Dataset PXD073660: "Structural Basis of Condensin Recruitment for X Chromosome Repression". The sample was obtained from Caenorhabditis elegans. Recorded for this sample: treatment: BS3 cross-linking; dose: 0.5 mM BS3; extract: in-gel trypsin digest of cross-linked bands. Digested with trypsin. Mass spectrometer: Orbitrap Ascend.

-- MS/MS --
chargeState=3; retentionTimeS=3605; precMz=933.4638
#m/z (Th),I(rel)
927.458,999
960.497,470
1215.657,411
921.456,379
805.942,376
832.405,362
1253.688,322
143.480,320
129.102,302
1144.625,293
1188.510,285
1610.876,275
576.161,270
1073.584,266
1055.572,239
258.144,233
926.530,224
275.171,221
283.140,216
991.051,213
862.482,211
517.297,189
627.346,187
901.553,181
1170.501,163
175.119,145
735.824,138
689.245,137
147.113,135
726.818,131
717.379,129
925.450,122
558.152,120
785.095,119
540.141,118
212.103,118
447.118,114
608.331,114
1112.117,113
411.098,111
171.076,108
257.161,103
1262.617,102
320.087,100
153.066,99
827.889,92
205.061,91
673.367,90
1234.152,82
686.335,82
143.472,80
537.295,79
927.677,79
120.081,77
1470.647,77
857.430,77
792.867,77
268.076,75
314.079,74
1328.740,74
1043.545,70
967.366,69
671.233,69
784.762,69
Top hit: [+42.0106]-EC[+57.0215]DELEEKLPNAIAALKDAELEQK - favoured
Precursor neutral mass: 2797.370 Da
Annotation: 147.11 (y1); 275.17 (y2); 517.30 (y4); 717.38 (y6); 832.41 (y7); 960.50 (y8); 1073.58 (y9); 537.30 (y9 2+); 1144.63 (y10); 1215.66 (y11); 608.33 (y11 2+); 1328.74 (y12); 1610.88 (y15); 805.94 (y15 2+); 862.48 (y16 2+); 926.53 (y17 2+); 991.05 (y18 2+); 1055.57 (y19 2+); 1112.12 (y20 2+); 784.76 (y21 3+); 1234.15 (y22 2+); 447.12 (b3); 576.16 (b4); 689.25 (b5); 1188.51 (b9); 1470.65 (b12); 735.82 (b12 2+); 827.89 (b14 2+); 1262.62 (b22 2+); 129.10 (y1-H2O); 257.16 (y2-H2O); 258.14 (y2-NH3); 314.08 (b2-H2O); 558.15 (b4-H2O); 671.23 (b5-H2O); 1170.50 (b9-H2O); 726.82 (b12-H2O 2+); 927.46 (precursor-H2O 3+); 212.10 (int PN); 283.14 (int PNA); 785.10 (y21 3+ iso1)